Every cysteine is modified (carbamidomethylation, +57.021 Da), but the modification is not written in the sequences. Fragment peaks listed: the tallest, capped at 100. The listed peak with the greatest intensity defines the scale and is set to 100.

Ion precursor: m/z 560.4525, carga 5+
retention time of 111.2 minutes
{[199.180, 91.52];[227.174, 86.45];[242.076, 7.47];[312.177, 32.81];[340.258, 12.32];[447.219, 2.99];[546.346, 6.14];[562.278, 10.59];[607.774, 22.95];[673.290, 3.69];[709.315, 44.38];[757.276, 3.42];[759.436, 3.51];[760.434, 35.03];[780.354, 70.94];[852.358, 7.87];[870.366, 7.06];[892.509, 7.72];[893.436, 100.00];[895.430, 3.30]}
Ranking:
  CEPTPDGIIIDGGQMGGGEVHGHGDHR (60%)
Measured neutral mass: 2797.226 Da
Fragment matches: 312.177 -> y2, 607.774 -> y12++, 852.358 -> b8-H2O, 870.366 -> b8, 673.290 -> y13++, 757.276 -> b7

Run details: The sample derives from Pseudomonas putida KT2440. Sample details: strain: PaW85 (KT2440 isogenic); material: whole cells; genotype: wild type; medium: M9 glucose + casamino acids; time: mid-log phase. Protein digestion was performed with trypsin. The measurements were made on LTQ Orbitrap XL.